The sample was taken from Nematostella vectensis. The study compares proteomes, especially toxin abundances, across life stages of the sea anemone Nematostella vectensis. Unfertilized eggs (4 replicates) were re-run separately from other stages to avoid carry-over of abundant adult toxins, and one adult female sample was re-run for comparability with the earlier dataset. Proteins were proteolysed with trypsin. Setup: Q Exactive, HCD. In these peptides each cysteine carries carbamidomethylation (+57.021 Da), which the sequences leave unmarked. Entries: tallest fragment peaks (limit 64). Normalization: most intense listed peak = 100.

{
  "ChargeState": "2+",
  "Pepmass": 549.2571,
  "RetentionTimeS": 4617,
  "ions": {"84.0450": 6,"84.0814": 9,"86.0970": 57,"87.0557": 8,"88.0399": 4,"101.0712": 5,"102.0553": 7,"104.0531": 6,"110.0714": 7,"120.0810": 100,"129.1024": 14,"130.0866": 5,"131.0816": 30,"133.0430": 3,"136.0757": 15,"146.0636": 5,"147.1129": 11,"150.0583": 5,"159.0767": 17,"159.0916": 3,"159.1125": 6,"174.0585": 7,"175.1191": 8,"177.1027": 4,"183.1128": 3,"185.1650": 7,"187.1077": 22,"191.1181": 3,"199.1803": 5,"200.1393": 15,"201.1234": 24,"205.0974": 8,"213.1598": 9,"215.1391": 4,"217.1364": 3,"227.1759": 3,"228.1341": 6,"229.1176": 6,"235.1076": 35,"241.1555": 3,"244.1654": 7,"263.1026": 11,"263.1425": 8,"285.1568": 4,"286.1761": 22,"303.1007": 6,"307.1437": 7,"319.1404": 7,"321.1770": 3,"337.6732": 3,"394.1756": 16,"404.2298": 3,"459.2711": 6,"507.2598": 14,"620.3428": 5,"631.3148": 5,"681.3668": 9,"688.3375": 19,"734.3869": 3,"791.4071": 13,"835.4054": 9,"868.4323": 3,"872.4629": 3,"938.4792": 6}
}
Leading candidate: DFFGGDVNAR, very strong, 98%
Monoisotopic mass: 1096.4938 Da
Precursor error: +5.3 ppm
Intensity explained: 30%
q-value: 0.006
Protein match: SAFB-like transcription modulator (NEMVEDRAFT_v1g244062, A7SAZ9)
Protein positions: 774-783
Organism: Nematostella vectensis
Annotation:
87.0557 → immonium N
88.0399 → a1
120.0810 → immonium F
175.1191 → y1
235.1076 → a2
263.1026 → b2
285.1568 → internal VNA
459.2711 → y4
631.3148 → y6
688.3375 → y7
835.4054 → y8